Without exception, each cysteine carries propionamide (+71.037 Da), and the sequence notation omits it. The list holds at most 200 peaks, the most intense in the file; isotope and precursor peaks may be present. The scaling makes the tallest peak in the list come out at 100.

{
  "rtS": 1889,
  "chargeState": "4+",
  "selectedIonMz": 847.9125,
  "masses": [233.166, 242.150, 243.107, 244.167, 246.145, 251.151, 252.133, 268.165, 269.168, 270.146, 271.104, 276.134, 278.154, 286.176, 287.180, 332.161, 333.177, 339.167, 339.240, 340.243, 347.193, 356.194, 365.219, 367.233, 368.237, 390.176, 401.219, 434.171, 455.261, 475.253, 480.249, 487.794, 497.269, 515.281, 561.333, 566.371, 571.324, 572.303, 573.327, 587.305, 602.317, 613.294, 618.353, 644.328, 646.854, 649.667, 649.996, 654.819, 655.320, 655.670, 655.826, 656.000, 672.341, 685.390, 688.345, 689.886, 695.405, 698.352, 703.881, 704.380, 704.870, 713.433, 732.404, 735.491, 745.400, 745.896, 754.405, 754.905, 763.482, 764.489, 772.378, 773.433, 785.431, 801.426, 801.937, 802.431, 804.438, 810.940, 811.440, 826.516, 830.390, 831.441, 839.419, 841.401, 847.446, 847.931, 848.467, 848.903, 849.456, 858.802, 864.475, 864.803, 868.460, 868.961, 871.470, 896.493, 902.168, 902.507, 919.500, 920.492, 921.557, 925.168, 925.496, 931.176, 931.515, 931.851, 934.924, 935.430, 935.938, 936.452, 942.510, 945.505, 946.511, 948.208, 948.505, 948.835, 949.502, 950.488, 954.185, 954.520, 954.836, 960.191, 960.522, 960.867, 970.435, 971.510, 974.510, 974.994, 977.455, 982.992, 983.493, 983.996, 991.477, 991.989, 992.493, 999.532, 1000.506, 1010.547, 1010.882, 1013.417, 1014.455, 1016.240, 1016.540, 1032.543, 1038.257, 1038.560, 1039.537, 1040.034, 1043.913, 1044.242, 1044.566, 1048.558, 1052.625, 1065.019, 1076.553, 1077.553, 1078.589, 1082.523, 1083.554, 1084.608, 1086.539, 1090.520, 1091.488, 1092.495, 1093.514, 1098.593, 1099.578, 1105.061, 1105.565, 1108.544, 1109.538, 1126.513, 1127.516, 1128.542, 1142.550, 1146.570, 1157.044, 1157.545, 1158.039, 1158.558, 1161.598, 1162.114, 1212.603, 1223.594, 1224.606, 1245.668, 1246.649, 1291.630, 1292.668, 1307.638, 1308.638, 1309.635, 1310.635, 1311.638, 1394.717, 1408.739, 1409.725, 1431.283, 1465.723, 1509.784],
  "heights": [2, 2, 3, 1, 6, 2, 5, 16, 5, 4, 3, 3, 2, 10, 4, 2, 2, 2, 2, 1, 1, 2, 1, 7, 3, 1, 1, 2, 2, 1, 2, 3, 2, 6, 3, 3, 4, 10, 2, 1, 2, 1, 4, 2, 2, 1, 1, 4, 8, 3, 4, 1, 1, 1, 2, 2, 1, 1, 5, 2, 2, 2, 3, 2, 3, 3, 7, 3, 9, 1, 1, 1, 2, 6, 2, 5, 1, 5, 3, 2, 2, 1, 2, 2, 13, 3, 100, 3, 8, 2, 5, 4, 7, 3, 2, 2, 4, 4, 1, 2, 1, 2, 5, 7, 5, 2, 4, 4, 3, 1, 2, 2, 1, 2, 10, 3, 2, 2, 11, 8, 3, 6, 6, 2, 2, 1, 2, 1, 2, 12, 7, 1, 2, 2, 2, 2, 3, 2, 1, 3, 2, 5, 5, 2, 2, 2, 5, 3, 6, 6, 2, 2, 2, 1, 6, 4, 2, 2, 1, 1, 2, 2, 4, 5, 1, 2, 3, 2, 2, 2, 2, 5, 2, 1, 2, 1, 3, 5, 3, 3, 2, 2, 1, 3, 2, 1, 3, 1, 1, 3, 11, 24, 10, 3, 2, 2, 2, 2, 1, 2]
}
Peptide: FRAP[Oxidation]EALFQPSFLGMESSGIHETTFNSIMK (speculative, 35%)
Observed mass: 3387.621 Da
Peak assignments: y2 278.15 | b7++ 401.22 | b10++ 587.31 | b6 688.35 | a7 773.43 | b7 801.43 | b7 iso1 802.43 | y17++ 934.92 | y17++ iso1 935.43 | y17++ iso2 935.94 | b8 948.51 | b8 iso1 949.50 | y18++ 991.48 | a9 1048.56 | y19++ 1065.02 | b9 1076.55 | b9 iso1 1077.55 | b20-H2O++ 1082.52 | y20++ 1108.54 | y21++ 1157.04 | y21++ iso1 1157.55 | y21++ iso2 1158.04

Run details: For digestion, trypsin was used. Data were collected with HCD fragmentation on Orbitrap Exploris 240.